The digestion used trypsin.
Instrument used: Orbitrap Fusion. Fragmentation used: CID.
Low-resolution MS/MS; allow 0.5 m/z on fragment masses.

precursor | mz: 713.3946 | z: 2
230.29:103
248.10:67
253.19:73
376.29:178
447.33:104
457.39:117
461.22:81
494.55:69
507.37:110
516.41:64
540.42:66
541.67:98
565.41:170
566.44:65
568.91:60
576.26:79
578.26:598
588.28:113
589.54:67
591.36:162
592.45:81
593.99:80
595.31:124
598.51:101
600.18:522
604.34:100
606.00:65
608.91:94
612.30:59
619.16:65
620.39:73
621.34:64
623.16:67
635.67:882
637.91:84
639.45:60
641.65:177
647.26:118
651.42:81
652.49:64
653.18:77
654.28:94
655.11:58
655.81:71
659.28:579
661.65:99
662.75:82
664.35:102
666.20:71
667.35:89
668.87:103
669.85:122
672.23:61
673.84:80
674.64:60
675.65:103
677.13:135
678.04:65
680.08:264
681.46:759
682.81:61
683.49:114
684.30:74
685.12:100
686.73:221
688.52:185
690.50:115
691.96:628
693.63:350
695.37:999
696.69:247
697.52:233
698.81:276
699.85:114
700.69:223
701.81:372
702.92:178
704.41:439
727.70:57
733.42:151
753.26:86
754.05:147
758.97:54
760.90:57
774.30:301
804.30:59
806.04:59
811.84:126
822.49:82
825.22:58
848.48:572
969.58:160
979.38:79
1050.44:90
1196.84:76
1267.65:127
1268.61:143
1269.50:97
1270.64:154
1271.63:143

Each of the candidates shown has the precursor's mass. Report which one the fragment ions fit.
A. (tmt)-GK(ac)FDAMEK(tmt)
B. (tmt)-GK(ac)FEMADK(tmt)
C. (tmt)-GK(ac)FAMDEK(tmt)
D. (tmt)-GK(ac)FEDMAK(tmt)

Choice D, (tmt)-GK(ac)FEDMAK(tmt). A count of matched b and y ions gives 7 for A, 8 for B, 10 for C and 12 for D.

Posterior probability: 99%
Interpreted peaks: 376.29 is y1; 447.33 is y2; 578.26 is y3; 693.63 is y4; 822.49 is y5; 969.58 is y6; 457.39 is b2; 604.34 is b3; 733.42 is b4; 848.48 is b5; 979.38 is b6; 1050.44 is b7; 576.26 is a3; 704.41 is prec-H2O 2+